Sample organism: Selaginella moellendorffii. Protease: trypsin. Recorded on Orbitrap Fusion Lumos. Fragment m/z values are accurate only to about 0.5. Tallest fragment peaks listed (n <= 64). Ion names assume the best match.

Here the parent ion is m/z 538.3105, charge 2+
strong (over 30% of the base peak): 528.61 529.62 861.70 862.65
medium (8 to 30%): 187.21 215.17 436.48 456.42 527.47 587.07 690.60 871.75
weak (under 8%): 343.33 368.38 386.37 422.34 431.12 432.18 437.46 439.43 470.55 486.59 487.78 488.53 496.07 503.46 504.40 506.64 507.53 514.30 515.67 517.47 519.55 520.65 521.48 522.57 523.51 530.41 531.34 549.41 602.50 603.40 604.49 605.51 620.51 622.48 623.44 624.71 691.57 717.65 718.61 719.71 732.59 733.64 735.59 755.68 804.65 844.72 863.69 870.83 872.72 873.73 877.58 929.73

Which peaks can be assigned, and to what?
187.21 = a2 | 215.17 = b2 | 368.38 = b4-18 | 386.37 = b4 | 439.43 = y4-17 | 456.42 = y4 | 527.47 = y5 | 531.34 = b5-18 | 549.41 = b5 | 602.50 = b6-18 | 603.40 = b6-17 | 620.51 = b6 | 690.60 = y6 | 691.57 = y6 M+1 | 717.65 = b7 | 804.65 = y7 | 861.70 = y8 | 862.65 = y8 M+1 | 929.73 = b9

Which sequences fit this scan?
TIGNYAPVLK, confident, 99%

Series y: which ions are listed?
y4, y5, y6, y7 and y8.